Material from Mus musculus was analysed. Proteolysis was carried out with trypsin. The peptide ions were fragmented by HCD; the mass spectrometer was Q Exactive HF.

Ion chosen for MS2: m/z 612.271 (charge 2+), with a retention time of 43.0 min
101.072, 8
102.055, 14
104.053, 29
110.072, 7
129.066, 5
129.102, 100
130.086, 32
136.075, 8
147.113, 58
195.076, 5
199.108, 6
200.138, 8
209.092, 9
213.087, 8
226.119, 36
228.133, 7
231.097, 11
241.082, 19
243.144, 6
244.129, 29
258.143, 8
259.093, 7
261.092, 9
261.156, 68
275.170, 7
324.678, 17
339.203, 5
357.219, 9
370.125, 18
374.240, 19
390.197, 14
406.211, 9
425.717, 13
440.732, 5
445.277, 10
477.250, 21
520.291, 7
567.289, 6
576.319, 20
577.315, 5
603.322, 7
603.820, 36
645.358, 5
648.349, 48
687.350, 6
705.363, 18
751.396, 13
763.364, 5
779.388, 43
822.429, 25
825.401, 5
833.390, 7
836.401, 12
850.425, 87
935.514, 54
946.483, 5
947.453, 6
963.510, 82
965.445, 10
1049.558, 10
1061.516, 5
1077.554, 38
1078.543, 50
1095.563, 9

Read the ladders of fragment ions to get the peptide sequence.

The precursor has m/z 612.271 and charge 2+, which gives a neutral mass of 1222.527 Da.

From a start of water plus a proton (19.018), the y ions read from the C-terminal end:
y1 147.113: +128.095 = K
y2 275.170: +128.057 = Q
y3 406.211: +131.041 = M
y4 477.250: +71.039 = A
y5 576.319: +99.069 = V
y6 705.363: +129.044 = E
y7 836.401: +131.038 = M
y8 965.445: +129.044 = E
Intact peptide (MH+) less the final y ion: 258.09 = maybe E + E

Reading, N- to C-terminus: [258.09 Da]EMEVAMQK (unresolved stretches are given as masses).

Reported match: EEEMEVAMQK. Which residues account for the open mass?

The gap of 258.09 is EE, calculated 258.085.
Calculated mass 1222.521 Da; observed 1222.527 Da.

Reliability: 0.99
Annotated peaks:
101.072: imm(Q)
102.055: a1
104.053: imm(M)
129.102: y1-H2O
130.086: y1-NH3
147.113: y1
231.097: a2
241.082: b2-H2O
258.143: y2-NH3
259.093: b2
275.170: y2
370.125: b3-H2O
406.211: y3
477.250: y4
576.319: y5
687.350: y6-H2O
705.363: y6
836.401: y7
965.445: y8
Probably mixed in: RTVYQMALNK, charge 2, m/z 612.33; its peaks: y2 261.156, y3 374.240, y4 445.277, b4 520.291, b5 648.349, b6 779.388, b7 850.425, b8 963.510, b9 1077.554